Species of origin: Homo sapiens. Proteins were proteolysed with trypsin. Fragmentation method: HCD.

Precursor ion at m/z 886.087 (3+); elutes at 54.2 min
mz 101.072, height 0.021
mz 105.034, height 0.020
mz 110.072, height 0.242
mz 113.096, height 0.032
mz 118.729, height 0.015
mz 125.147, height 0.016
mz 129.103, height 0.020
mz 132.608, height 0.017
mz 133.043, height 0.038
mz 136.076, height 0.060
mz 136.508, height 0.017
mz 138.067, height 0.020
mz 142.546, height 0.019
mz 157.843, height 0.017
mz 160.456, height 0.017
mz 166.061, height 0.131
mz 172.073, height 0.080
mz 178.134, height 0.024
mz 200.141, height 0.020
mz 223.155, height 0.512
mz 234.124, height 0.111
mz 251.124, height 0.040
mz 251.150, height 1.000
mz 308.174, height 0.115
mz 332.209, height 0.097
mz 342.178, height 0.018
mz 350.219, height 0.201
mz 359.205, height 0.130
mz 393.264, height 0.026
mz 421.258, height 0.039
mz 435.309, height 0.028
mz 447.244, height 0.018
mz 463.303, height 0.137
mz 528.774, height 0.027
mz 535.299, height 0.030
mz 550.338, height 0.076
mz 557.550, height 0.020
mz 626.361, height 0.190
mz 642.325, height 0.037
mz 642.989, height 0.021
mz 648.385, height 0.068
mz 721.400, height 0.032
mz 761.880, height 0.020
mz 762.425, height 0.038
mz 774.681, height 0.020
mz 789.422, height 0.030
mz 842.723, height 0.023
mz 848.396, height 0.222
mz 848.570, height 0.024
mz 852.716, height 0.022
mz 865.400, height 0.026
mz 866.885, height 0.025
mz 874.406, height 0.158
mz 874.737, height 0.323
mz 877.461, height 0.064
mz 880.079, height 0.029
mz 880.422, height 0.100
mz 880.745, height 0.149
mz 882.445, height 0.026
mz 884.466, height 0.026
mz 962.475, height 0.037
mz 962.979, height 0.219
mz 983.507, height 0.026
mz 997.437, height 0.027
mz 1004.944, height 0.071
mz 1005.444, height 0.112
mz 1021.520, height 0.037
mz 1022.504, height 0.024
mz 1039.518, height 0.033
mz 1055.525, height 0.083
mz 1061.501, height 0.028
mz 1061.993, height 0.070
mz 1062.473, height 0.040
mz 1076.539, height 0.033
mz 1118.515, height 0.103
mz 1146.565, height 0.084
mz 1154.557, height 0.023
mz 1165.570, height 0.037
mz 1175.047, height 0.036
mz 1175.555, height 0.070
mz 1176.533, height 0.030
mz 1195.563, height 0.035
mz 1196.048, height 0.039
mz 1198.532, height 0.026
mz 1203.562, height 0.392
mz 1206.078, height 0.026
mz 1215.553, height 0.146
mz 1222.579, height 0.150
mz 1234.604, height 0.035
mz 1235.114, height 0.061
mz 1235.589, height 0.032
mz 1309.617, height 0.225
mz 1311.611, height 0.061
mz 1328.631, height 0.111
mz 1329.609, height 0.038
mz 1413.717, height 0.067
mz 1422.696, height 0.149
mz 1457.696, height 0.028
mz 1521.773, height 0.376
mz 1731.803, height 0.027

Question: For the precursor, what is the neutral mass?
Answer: 2655.239 Da, where the mass equals 3 times (m/z − 1.00728).

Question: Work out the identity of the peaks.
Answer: y(6) at 721.400 | y(7) at 884.466 | y(9) at 1055.525 | y(10) at 1215.553 | y(12) at 1457.696 | y(16)^2+ at 1004.944 | y(18)^2+ at 1118.515 | y(19)^2+ at 1175.047 | y(20)^2+ at 1203.562 | y(21)^3+ at 848.396 | b(2) at 251.150 | b(3) at 308.174 | b(4) at 421.258 | b(5) at 535.299 | b(6) at 648.385 | b(7) at 762.425 | b(9) at 1039.518 | b(11) at 1328.631 | y(1)-H2O at 129.103 | y(10)-NH3 at 1198.532 | y(11)-NH3 at 1311.611 | b(9)-H2O at 1021.520 | b(9)-NH3 at 1022.504 | a(2) at 223.155 | a(4) at 393.264 | precursor-H2O^3+ at 880.079 | precursor-NH3^3+ at 880.422 | internal GN at 172.073 | internal NIN at 342.178 | imm H at 110.072 | imm C(cam) at 133.043 | imm Y at 136.076 | y(16)^2+ iso1 at 1005.444 | y(19)^2+ iso1 at 1175.555

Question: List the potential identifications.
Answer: LHGLNINYNC[Carbamidomethyl]EIC[Carbamidomethyl]GNYTYRGPK
Estimated confidence: 0.99